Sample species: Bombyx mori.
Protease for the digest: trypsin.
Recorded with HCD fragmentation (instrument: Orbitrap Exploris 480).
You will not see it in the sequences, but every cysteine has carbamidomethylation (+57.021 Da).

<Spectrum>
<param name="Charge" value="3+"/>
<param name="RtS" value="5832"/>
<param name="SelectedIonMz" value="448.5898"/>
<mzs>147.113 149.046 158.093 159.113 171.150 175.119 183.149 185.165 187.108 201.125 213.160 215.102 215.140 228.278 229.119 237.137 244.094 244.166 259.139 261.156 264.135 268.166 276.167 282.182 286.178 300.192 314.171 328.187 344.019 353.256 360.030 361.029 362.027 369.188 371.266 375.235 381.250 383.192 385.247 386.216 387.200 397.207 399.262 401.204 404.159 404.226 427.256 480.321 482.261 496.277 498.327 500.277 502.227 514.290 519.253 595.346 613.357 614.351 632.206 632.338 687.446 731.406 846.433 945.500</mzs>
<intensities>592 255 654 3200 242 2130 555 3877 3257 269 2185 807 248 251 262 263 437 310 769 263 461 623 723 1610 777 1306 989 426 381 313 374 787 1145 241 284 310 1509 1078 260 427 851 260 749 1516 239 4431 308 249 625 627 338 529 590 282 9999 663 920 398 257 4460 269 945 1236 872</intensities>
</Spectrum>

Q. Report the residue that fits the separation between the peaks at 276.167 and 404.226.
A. They sit 128.059 apart, and that matches glutamine (Q) (residue mass 128.059).

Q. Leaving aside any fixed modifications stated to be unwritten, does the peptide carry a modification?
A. No, none.

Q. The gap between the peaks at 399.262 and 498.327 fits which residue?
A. The interval measures 99.065 and matches valine (V), residue mass 99.068.

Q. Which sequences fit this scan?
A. LVSVVDVIDQTR (99%)

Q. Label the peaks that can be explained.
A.
* 175.119 = y1+
* 276.167 = y2+
* 404.226 = y3+
* 519.253 = y4+
* 632.338 = y5+
* 731.406 = y6+
* 846.433 = y7+
* 945.500 = y8+
* 213.160 = b2+
* 300.192 = b3+
* 399.262 = b4+
* 498.327 = b5+
* 613.357 = b6+
* 158.093 = y1-NH3+
* 259.139 = y2-NH3+
* 386.216 = y3-H2O+
* 387.200 = y3-NH3+
* 502.227 = y4-NH3+
* 282.182 = b3-H2O+
* 381.250 = b4-H2O+
* 480.321 = b5-H2O+
* 595.346 = b6-H2O+
* 185.165 = a2+
* 371.266 = a4+
* 159.113 = int(VS-CO)
* 187.108 = int(VS)
* 201.125 = int(ID-CO)
* 215.102 = int(VD)
* 229.119 = int(ID)
* 244.094 = int(DQ)
* 268.166 = int(VSV-H2O)
* 286.178 = int(VSV)
* 314.171 = int(VVD)
* 328.187 = int(DVI)
* 385.247 = int(VSVV)
* 401.204 = int(SVVD)
* 427.256 = int(VDVI)

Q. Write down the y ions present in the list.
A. y1, y2, y3, y4, y5, y6, y7 and y8.

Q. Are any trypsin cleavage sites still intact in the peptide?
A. None present.

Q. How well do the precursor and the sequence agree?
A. Calculated m/z: 448.5892; error: +1.4 ppm.

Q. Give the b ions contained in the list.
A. b2, b3, b4, b5 and b6.